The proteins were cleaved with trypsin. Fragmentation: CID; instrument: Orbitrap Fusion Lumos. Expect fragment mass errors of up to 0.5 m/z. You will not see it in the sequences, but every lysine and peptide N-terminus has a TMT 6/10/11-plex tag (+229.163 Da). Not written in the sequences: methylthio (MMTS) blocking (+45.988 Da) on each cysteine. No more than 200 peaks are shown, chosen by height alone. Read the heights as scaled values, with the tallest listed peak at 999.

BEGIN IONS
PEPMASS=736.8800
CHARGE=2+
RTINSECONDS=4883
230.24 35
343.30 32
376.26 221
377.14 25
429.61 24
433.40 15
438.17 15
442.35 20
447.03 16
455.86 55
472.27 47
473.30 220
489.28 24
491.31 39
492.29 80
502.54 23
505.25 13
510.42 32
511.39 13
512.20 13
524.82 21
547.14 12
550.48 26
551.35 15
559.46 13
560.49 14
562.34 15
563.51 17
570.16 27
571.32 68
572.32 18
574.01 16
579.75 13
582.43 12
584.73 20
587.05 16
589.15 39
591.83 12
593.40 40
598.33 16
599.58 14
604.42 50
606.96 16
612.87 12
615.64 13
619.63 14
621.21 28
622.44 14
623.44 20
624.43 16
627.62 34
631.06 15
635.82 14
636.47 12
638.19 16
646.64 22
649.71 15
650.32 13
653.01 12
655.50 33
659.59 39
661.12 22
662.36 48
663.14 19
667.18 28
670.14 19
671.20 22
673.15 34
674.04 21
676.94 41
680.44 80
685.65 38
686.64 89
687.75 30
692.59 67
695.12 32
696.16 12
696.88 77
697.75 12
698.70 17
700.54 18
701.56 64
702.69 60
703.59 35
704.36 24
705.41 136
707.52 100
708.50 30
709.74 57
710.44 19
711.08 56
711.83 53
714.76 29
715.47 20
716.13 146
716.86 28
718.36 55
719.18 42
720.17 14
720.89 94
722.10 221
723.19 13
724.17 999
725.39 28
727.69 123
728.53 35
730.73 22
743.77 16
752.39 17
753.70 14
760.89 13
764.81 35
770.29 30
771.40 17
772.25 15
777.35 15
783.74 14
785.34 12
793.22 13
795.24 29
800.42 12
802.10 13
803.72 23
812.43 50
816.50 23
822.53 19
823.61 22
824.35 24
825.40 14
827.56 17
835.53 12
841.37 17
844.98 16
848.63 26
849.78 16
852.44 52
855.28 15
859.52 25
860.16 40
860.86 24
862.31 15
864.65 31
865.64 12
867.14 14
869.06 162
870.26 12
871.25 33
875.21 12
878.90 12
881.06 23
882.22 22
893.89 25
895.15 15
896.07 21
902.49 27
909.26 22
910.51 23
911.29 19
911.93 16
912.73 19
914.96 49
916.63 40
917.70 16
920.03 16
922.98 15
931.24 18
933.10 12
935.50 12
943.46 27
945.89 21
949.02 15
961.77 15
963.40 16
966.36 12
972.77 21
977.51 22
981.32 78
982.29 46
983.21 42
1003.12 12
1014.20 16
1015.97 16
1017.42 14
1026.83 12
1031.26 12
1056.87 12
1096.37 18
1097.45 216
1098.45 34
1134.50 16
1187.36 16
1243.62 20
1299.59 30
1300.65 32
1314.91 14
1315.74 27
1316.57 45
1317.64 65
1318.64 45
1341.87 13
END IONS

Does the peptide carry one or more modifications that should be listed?
Nope.

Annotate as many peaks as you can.
376.26 y1 +K | 491.31 y2 +D | 604.42 y3 +L | 852.44 y5 +CV | 492.29 b2 +FD | 621.21 b3 +E | 770.29 b4 +C | 869.06 b5 +V | 1097.45 b7 +LD | 473.30 y2-H2O | 727.69 p-H2O 2+ | 771.40 b4 isotope | 870.26 b5 isotope | 1098.45 b7 isotope

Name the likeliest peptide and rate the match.
FDECVLDK
Chance of being right: 0.99

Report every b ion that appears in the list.
b2, b3, b4, b5 and b7.

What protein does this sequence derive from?
NADH dehydrogenase [ubiquinone] 1 alpha subcomplex subunit 8 (NDUFA8, P51970), residues 107 to 114.